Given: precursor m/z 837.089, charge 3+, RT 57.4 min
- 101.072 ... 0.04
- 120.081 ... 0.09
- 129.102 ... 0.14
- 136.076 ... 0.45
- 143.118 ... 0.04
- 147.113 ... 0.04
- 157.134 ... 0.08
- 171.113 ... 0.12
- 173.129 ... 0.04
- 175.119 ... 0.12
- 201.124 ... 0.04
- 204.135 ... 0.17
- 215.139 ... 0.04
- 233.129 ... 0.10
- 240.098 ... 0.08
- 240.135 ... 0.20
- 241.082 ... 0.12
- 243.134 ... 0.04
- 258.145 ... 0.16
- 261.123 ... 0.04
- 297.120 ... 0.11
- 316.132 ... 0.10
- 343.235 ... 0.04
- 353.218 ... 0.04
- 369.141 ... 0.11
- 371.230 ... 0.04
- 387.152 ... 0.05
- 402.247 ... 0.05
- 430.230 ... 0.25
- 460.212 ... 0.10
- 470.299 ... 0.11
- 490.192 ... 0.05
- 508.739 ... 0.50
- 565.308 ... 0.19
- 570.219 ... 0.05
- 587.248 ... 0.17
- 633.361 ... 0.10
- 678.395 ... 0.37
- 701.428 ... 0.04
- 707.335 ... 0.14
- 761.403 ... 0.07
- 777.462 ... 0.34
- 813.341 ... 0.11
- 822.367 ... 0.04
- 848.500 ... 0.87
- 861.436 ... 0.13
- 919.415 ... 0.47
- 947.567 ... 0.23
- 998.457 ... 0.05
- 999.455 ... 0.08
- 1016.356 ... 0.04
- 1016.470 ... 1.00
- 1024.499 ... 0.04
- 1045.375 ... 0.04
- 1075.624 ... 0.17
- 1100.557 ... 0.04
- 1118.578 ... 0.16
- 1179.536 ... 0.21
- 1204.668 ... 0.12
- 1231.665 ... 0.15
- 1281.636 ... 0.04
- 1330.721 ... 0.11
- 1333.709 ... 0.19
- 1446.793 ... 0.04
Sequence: LGSLVDEFKELVYPPDYNPEGK
Confidence in the match: firm
Modified residues: none
Chemical formula: C116H173N25O37
Matched intensity: 58%
Bonds covered: 15 of 21
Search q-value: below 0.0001
Taxon: Homo sapiens
Neutral mass: 2508.245 Da
Residues the ladder does not order: L1-G2, D6-F8, K9-E10, Y17-N18, P19-E20
Fragment ions: {"F immonium": 120.08, "y1-H2O": 129.10, "Y immonium": 136.08, "a2": 143.12, "y1": 147.11, "b2": 171.11, "internal-SL-CO": 173.13, "internal-SL": 201.12, "y2": 204.14, "internal-EL-CO": 215.14, "internal-YP-CO": 233.13, "b3-H2O": 240.14, "internal-EL": 243.13, "b3": 258.15, "internal-YP": 261.12, "a4": 343.24, "b4-H2O": 353.22, "b4": 371.23, "y4": 430.23, "y8(2+)": 460.21, "b5": 470.30, "internal-PDYN": 490.19, "y9(2+)": 508.74, "internal-PPDYN": 587.25, "y6": 707.34, "y7": 822.37, "b8": 861.44, "y8": 919.42, "y9-H2O": 998.46, "y9": 1016.47, "b10-H2O": 1100.56, "b10": 1118.58, "y10": 1179.54, "b11": 1231.67, "b12": 1330.72}

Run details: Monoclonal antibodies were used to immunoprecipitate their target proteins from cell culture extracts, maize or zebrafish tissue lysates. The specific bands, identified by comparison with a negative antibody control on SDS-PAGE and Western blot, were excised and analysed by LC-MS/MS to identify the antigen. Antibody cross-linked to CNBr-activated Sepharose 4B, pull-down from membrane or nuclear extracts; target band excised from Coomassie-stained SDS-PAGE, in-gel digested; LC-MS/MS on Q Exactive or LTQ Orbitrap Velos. Sample conditions: material: SDS-PAGE gel band of immunoprecipitate; treatment: immunoprecipitation with monoclonal antibody; extract: antibody pull-down, in-gel digest. Enzyme used for proteolysis: trypsin. These are HCD spectra.